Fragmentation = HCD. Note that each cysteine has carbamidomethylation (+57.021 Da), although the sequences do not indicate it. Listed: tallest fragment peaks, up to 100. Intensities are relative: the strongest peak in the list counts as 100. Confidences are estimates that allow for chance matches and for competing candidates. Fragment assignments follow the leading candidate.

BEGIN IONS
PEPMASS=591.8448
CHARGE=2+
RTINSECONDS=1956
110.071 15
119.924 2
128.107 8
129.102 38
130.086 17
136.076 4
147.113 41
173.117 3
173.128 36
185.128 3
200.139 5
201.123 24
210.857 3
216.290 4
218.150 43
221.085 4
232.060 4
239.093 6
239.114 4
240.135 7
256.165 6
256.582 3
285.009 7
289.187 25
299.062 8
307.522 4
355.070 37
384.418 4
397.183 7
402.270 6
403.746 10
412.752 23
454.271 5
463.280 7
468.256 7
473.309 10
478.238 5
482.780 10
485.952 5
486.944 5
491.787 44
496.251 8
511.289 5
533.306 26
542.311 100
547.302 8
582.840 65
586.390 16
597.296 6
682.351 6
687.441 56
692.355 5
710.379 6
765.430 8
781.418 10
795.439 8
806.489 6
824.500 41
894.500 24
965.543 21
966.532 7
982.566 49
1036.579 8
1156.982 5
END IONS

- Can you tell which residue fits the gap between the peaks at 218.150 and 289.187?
  gap=71.037; residue=alanine (A); residue mass=71.037

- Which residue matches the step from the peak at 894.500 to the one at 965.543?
  They sit 71.043 apart, and that matches alanine (A) (residue mass 71.037).

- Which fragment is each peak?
  - y1 +K, 147.113
- y2 +A, 218.150
- y3 +A, 289.187
- y4 +L, 402.270
- y5 +A, 473.309
- y6 +L, 586.390
- y7 +T, 687.441
- y8 +H, 824.500
- y8²⁺, 412.752
- y9²⁺ +T, 463.280
- y10 +G, 982.566
- y10²⁺, 491.787
- y11²⁺ +T, 542.311
- b2 +VT, 201.123
- b5 +GTH, 496.251
- b6 +T, 597.296
- b7 +L, 710.379
- b8 +A, 781.418
- b9 +L, 894.500
- b10 +A, 965.543
- b11 +A, 1036.579
- y1-H2O, 129.102
- y1-NH3, 130.086
- y2-H2O, 200.139
- y8-H2O, 806.489
- y8-H2O²⁺, 403.746
- y9-H2O²⁺, 454.271
- y10-H2O²⁺, 482.780
- y11-H2O²⁺, 533.306
- b3-H2O, 240.135
- b5-H2O, 478.238
- a2, 173.128
- a5, 468.256
- precursor-H2O²⁺, 582.840
- LA internal, 185.128
- TH internal, 239.114
- ALA internal, 256.165
- TGTH internal, 397.183
- Imm-H, 110.071

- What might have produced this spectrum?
  1) VTGTHTLALAAK: 99%